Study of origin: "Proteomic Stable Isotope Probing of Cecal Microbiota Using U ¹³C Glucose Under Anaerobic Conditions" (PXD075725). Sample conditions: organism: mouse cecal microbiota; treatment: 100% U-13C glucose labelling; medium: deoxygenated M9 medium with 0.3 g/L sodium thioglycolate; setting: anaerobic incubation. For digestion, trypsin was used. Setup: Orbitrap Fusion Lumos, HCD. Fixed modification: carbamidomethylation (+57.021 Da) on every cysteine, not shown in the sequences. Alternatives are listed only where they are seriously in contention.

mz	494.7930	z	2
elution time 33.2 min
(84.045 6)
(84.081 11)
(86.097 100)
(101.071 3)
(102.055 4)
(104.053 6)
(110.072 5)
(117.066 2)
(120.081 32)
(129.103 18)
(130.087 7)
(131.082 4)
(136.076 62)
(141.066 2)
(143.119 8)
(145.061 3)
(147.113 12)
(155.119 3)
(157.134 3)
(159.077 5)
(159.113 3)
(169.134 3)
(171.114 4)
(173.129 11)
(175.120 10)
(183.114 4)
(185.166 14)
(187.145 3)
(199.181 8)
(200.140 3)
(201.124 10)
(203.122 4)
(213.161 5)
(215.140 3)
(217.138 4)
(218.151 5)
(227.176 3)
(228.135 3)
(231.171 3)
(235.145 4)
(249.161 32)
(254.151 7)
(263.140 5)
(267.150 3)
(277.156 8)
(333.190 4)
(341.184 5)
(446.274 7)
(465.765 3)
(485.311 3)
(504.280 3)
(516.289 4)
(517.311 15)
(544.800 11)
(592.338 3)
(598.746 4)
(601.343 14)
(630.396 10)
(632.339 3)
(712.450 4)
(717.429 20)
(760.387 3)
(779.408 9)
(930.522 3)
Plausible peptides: {"ASISLALASR": 0.99}
Modifications: none; Calculated monoisotopic mass: 987.5713 Da; Precursor error: +0.2 ppm; Share of listed intensity explained: 32%; Bond coverage: 7 of 9; Precursor neutral mass: 987.571 Da; Residues whose order the peaks leave open: A1-S2, A8-S9
Interpreted peaks: imm. L/I = 86.10, a2 = 131.08, b2-H2O = 141.07, b2 = 159.08, y1 = 175.12, b3-H2O = 254.15, y3 = 333.19, b4-H2O = 341.18, y4 = 446.27, y5 = 517.31, y6 = 630.40, y7 = 717.43